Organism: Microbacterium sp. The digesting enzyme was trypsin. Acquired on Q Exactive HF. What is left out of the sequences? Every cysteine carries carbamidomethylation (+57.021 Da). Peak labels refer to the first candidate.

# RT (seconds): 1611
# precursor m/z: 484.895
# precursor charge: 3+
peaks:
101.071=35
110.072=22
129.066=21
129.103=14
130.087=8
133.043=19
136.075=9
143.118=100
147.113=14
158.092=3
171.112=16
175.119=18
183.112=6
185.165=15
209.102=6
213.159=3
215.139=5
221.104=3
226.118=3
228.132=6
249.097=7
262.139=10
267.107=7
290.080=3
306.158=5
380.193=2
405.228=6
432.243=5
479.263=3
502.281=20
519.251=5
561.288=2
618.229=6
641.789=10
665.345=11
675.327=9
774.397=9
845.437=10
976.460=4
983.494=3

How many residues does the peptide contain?
It contains 12 residues.

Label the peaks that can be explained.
[(133.04, "Imm-C(cam)"), (136.08, "Imm-Y"), (143.12, "a2"), (158.09, "y1-17"), (171.11, "b2"), (175.12, "y1"), (290.08, "int CE"), (306.16, "y2"), (405.23, "y3"), (502.28, "y4"), (641.79, "y10^2"), (665.35, "y5"), (976.46, "y8-17")]

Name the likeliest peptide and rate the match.
GLCEGRDYPVMR (confidence 99%)
Likely also present: GAVIEHAVNEGLDK, charge 3, m/z 484.59; its peaks: b2 129.07, y1 147.11, b3 228.13, y2 262.14, y4 432.24, y5 561.29, y6 675.33, y7 774.40, y8 845.44